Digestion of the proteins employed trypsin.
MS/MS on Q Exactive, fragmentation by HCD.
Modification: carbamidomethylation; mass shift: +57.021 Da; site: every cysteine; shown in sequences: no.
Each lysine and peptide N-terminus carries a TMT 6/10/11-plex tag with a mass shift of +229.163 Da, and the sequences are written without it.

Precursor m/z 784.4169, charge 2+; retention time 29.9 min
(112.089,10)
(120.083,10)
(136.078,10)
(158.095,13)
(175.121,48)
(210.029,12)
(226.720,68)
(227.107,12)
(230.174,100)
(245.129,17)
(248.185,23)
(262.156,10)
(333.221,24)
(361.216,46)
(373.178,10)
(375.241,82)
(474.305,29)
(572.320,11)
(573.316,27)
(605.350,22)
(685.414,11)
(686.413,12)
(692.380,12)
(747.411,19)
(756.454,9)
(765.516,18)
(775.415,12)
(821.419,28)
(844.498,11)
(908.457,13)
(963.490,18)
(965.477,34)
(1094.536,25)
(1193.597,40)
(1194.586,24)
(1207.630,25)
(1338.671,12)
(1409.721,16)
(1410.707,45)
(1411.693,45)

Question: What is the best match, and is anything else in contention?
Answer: MLMSESGIDLSR
Match probability: 99%

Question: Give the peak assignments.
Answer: imm. R-NH3 112.089, y1-NH3 158.095, y1 175.121, intact tag 230.174, y2-NH3 245.129, y2 262.156, a1 333.221, b1 361.216, internal SGID 373.178, y3 375.241, b2 474.305, b3 605.350, b4 692.380, y7 747.411, parent-H2O^2 775.415, b5 821.419, b6 908.457, y9 963.490, b7 965.477, y10 1094.536, b9 1193.597, b9+i 1194.586, y11 1207.630

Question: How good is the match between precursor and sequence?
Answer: Theory gives m/z 784.4047; the error is then +15.5 ppm.

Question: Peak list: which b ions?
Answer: b1, b2, b3, b4, b5, b6, b7 and b9.

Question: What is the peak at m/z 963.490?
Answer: mz=963.490; ion=y9; description=the last 9 residues (SESGIDLSR), charge 1+

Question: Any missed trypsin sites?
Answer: Missed sites: 0.